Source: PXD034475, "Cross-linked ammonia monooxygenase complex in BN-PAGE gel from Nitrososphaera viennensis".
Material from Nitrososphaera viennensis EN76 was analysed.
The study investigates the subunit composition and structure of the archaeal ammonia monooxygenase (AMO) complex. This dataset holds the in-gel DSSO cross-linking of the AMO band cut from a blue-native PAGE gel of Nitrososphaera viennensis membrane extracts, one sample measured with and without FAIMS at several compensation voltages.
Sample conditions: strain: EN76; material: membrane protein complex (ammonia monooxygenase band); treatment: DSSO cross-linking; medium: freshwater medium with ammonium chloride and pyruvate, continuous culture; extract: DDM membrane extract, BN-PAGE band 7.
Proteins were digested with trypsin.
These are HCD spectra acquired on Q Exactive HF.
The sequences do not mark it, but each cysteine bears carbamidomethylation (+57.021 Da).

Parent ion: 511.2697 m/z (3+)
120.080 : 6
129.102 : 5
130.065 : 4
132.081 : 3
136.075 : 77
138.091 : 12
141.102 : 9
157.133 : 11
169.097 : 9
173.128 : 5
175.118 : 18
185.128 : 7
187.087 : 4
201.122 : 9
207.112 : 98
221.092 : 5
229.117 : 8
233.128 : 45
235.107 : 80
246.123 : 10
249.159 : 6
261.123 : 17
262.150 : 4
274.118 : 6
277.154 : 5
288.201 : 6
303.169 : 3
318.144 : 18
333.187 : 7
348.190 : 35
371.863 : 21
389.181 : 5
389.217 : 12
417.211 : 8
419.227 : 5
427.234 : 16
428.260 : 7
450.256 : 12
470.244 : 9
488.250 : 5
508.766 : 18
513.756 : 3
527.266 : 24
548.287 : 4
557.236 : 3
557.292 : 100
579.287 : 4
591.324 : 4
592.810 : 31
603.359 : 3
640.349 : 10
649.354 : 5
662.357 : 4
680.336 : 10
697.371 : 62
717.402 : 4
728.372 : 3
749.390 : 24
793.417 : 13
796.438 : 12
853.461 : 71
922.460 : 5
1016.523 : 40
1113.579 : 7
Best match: AYLAPYGVGLGHASR
How sure: almost certain
Formula: C70H106N20O19
Calculated monoisotopic mass: 1530.7943 Da
Mass error: -4.6 ppm
Explained intensity: 80%
Bonds covered: 13 of 14
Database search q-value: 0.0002
Protein: Putative glycosyltransferase (NVIE_004520, A0A060HM41)
Location: 4-18
Organism: Nitrososphaera viennensis
Measured neutral mass: 1530.787 Da
Order not shown by the fragments: A1-Y2
Peak identities:
y1	175.118
y2	262.150
y3	333.187
y4	470.244
y5	527.266
y6	640.349
y7	697.371
y8	796.438
y9	853.461
y9^2+	427.234
y10	1016.523
y10^2+	508.766
y11	1113.579
y11^2+	557.292
y12^2+	592.810
y13^2+	649.354
b2	235.107
b3	348.190
b4	419.227
y11-H2O^2+	548.287
a2	207.112
AP-CO internal	141.102
LA-CO internal	157.133
AP internal	169.097
LA internal	185.128
YG internal	221.092
PY-CO internal	233.128
YL-CO internal	249.159
PY internal	261.123
YL internal	277.154
PYG internal	318.144
APYG internal	389.181
PYGV internal	417.211
Y immonium	136.075